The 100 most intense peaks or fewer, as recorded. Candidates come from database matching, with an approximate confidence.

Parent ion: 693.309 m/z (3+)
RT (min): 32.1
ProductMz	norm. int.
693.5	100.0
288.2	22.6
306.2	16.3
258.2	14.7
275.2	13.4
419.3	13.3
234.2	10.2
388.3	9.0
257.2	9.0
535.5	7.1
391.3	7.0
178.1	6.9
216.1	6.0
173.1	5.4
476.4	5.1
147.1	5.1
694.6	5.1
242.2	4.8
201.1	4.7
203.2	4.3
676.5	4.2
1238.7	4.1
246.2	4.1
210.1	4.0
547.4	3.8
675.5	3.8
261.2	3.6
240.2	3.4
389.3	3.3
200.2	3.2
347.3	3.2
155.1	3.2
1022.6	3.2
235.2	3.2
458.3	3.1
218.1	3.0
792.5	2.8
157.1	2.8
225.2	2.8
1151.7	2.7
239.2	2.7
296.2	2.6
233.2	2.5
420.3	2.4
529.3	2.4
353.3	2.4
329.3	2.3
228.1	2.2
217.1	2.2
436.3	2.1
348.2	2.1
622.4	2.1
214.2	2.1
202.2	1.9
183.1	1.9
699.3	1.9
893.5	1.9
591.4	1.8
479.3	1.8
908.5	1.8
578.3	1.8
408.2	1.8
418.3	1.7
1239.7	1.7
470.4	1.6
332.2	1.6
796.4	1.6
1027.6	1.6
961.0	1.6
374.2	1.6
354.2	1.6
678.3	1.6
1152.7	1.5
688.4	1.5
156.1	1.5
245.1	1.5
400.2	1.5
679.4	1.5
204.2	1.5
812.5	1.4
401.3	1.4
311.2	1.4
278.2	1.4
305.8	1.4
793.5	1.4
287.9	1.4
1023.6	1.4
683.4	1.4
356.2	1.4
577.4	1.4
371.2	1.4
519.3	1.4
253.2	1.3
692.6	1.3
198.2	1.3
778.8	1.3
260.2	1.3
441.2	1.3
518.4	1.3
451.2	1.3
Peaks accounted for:
147.1 y1
234.2 y2
347.3 y3
476.4 y4
591.4 y5
296.2 y5²⁺
678.3 y6
792.5 y7
893.5 y8
1022.6 y9
1238.7 y11
688.4 y12²⁺
796.4 y14²⁺
246.2 b2
374.2 b3
329.3 y3-H2O
458.3 y4-H2O
228.1 b2-H2O
356.2 b3-H2O
470.4 b4-NH3
218.1 a2
812.5 a7
793.5 y7 M+1
1023.6 y9 M+1
1239.7 y11 M+1
Peptide call: [Carbamidomethyl]-TSQLTDHSEETNSDELSK, 70%
Measured neutral mass: 2076.905 Da

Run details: The peptides come from proteins digested with trypsin. Dissociation method: HCD. MS2 resolution: low (0.5 m/z tolerance).